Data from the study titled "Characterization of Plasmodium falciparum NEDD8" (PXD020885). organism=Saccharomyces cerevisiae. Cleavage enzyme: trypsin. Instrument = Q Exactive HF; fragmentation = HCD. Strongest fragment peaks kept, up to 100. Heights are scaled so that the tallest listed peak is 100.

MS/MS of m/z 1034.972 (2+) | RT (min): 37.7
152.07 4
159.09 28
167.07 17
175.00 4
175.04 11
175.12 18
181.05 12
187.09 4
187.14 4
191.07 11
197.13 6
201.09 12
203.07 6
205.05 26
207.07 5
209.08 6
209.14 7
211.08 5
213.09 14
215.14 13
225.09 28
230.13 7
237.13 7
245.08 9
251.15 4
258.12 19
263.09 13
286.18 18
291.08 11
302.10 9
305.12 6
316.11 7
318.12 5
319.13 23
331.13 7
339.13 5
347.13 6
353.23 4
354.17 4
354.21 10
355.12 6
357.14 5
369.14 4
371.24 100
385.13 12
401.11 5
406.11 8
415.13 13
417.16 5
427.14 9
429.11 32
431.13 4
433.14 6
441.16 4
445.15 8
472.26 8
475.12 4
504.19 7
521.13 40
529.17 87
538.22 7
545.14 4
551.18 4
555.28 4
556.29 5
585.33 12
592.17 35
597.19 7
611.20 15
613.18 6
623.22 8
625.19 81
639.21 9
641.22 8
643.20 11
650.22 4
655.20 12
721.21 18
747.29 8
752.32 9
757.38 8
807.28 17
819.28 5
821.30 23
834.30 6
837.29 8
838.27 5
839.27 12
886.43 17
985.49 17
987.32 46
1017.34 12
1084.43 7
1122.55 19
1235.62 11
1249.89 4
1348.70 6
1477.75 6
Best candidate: C(+39.99)FDDAEIIHVEGDVDPVR
Certainty: 75%
Alternative assignments: other (confidence 25%)
Fragment assignments: {"y1": 175.12, "y3": 371.24, "y5": 585.33, "y7": 757.38, "y8": 886.43, "y9": 985.49, "y10": 1122.55, "y11": 1235.62, "y12": 1348.70, "y13": 1477.75, "b2": 291.08, "b3": 406.11, "b4": 521.13, "b5": 592.17, "b6": 721.21, "b7": 834.30, "b9": 1084.43, "y3-H2O": 353.23, "y3-NH3": 354.21, "a2": 263.09, "internal DDA": 302.10, "internal DAE": 316.11}